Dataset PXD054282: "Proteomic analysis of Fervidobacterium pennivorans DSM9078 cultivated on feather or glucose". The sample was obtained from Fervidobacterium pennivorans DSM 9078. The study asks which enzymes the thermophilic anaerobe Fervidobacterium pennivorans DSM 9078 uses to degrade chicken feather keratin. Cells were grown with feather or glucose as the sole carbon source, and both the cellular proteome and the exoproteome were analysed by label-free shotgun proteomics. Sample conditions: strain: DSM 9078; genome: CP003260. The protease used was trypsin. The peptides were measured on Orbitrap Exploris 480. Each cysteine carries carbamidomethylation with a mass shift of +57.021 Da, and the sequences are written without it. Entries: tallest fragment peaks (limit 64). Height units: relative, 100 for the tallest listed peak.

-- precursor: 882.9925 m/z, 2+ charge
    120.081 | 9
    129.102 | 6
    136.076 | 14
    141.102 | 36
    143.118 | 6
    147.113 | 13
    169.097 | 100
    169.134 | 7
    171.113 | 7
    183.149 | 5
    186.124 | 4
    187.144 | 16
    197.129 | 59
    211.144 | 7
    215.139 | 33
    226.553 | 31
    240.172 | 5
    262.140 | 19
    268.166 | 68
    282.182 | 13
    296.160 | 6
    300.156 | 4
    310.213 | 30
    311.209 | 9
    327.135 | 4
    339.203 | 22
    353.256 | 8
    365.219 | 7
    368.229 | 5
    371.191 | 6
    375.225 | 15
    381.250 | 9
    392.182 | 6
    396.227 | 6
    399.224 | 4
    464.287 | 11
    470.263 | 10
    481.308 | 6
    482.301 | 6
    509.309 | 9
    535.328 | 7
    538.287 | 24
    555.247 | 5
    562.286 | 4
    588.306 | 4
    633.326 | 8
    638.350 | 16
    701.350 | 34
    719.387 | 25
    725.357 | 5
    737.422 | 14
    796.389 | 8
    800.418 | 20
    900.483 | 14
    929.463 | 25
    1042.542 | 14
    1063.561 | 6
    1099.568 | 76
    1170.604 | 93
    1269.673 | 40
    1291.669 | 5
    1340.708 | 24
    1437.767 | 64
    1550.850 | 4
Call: LTLPAVAGLEVYYLDK
Probability: 99%
Calculated mass: 1763.9709 Da
Error: -0.3 ppm
Peaks accounted for:
mz,ion
129.102,y1-H2O+
136.076,Imm-Y
141.102,internal-PA-CO
143.118,internal-AV-CO
147.113,y1+
169.097,internal-PA
171.113,internal-AV
183.149,internal-LP-CO
187.144,a2+
197.129,b2-H2O+
211.144,internal-LP
215.139,b2+
262.140,y2+
268.166,internal-PAV
282.182,internal-LPA
300.156,internal-GLE
310.213,b3-H2O+
327.135,internal-YY
339.203,internal-PAVA
371.191,internal-AGLE
375.225,y3+
381.250,internal-LPAV
392.182,internal-EVY
396.227,internal-PAVAG
399.224,internal-GLEV
509.309,internal-PAVAGL
538.287,y4+
555.247,internal-EVYY
701.350,y5+
719.387,y13++
800.418,y6+
929.463,y7+
1042.542,y8+
1099.568,y9+
1170.604,y10+
1269.673,y11+
1340.708,y12+
1437.767,y13+
1550.850,y14+